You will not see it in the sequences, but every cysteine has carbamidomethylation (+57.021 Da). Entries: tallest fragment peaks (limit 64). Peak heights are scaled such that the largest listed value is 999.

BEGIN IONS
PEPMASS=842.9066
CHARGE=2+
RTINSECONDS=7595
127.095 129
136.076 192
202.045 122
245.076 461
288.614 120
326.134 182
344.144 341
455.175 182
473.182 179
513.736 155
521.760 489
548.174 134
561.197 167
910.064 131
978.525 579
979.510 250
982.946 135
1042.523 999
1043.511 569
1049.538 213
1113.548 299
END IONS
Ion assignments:
- y9, 1042.52
- y9^2+, 521.76
- y10 +A, 1113.55
- b3 +EVD, 344.14
- b4 +E, 473.18
- b3-H2O, 326.13
- b4-H2O, 455.18
- int DE, 245.08
Candidate sequences:
- EVDEVAPPPAATM[+15.9949]WR (prob. 0.90)
Share of listed intensity explained: 52%
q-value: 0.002
Protein's organism: Physcomitrium patens
Observed mass: 1683.799 Da
Order not fixed by the main ion series: E1-D3, P7-R15

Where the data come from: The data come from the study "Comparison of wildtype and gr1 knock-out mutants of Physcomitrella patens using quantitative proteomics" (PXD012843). The sample analysed here came from Physcomitrium patens. Sample conditions: material: protonema; treatment: high light; time: 1 h; mixed genotypes: wild type background (plastid roGFP2 sensor line) and gr1 knockout. Proteins were subjected to digestion with trypsin. Spectra from Q Exactive, fragmentation method HCD.